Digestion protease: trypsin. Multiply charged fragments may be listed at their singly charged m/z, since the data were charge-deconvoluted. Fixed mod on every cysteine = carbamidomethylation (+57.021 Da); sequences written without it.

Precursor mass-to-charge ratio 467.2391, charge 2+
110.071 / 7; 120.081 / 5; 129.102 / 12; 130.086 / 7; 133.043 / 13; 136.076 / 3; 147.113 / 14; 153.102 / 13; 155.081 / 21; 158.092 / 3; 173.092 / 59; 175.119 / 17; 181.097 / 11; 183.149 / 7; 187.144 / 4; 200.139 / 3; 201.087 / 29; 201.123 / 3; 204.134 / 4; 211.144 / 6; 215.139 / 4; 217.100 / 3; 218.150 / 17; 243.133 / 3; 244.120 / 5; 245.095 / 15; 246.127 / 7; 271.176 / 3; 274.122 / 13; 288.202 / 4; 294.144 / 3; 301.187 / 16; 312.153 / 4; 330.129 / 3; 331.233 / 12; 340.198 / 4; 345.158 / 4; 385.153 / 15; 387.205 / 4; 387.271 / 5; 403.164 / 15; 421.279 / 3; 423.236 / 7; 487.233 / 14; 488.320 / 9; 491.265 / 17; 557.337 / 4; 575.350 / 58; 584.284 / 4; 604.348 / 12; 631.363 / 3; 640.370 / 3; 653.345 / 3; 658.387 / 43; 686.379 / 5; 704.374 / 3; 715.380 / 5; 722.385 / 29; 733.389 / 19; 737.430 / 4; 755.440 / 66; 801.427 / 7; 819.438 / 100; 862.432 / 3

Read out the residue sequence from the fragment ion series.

The precursor's neutral mass is 932.464 Da, given m/z 467.2391 and charge 2+.

y series, reading in from the C-terminus, initial value water plus a proton (19.018):
y1 147.113: +128.095 = K
y2 218.150: +71.037 = A
y3 331.233: +113.083 = L/I
y4 491.265: +160.032 = C(+57.02)
y5 604.348: +113.083 = L/I
y6 733.389: +129.041 = E
y7 862.432: +129.043 = E
Delta (MH+ - last y): 71.04 = A

Start at 1.007 (a proton) and follow the b series from the N-terminus:
b2 201.087: +200.080 = a gap that could be A + E
b3 330.129: +129.042 = E

Matched to AEELCIAK, 932.464 Da calc. Note that the steps do not separate L from I.

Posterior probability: 0.99
Peaks accounted for:
129.102: y1-18
130.086: y1-17
133.043: C(cam) immonium
147.113: y1
173.092: a2
200.139: y2-18
201.087: b2
201.123: y2-17
218.150: y2
330.129: b3
331.233: y3
345.158: internal CIA
385.153: internal ELC-18
387.205: internal LCI
403.164: internal ELC
491.265: y4
604.348: y5
715.380: y6-18
733.389: y6
862.432: y7